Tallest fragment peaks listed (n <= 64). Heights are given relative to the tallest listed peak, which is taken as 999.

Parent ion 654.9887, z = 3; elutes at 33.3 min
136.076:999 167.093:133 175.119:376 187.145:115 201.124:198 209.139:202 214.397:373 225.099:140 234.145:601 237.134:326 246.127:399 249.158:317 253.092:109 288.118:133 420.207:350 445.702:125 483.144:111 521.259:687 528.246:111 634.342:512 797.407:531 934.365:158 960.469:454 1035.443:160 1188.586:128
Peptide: M(ox)KENQKDIYYITGESK, firm
Chemical formula: C85H135N21O30S
Backbone bonds with an ion: 8 of 15
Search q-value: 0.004
Species: Dreissena polymorpha
Precursor neutral mass: 1961.944 Da
Order not shown by the fragments: M1-K6, G13-E14, S15-K16
Fragment annotation: imm Y = 136.076, y2 = 234.145, internal-TGE = 288.118, y4 = 420.207, b7^2+ = 445.702, y5 = 521.259, y6 = 634.342, y7 = 797.407, y8 = 960.469, y10 = 1188.586

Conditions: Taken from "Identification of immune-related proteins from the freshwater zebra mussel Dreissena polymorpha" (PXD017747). Sample from Dreissena polymorpha. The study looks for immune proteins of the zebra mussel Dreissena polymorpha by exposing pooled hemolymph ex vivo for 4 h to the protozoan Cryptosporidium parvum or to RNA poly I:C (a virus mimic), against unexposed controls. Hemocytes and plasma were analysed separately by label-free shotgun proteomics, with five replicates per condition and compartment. For digestion, trypsin was used. Instrument | Q Exactive HF.